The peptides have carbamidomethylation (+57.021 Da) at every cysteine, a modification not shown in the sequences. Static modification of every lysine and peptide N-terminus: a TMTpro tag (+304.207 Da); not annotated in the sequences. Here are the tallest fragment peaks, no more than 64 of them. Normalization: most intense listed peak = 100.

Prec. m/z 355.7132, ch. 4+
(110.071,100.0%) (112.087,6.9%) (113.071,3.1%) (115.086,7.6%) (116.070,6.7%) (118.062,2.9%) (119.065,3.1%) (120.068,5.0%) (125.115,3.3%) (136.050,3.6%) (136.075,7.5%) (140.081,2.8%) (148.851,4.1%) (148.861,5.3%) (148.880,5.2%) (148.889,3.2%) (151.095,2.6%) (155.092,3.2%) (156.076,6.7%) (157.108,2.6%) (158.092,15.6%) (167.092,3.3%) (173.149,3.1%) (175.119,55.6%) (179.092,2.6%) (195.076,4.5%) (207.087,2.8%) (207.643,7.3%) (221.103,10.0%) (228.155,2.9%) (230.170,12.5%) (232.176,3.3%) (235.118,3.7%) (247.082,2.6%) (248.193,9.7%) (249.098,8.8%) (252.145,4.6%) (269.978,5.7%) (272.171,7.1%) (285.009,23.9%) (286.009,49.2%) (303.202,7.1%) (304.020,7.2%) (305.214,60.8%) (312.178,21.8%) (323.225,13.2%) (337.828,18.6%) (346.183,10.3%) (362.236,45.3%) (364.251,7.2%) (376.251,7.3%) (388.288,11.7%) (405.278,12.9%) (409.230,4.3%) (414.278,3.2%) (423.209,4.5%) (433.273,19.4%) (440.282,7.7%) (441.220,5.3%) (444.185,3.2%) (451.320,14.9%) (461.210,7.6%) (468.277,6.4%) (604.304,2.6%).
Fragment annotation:
ion	m/z
Imm-H	110.071
Imm-R-NH3	112.087
y1-H2O	157.108
y1-NH3	158.092
y1	175.119
intact tag	305.214
y2	312.178
b1	362.236
a2	405.278
y3-H2O	423.209
b2	433.273
y3	441.220
Peptide: GANKEHR (confidence 99%)
Modifications: only the fixed ones | Monoisotopic mass: 1418.8239 Da | Mass error: -0.2 ppm | Explained intensity: 48% | Neutral mass: 1418.824 Da | Order taken from the database: N3-K4

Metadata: The biological source of the sample is Mus musculus. The sample: material: chondrocytes; extract: total protein (unenriched); fraction: 06. Digest: trypsin. The instrument was Orbitrap Fusion Lumos.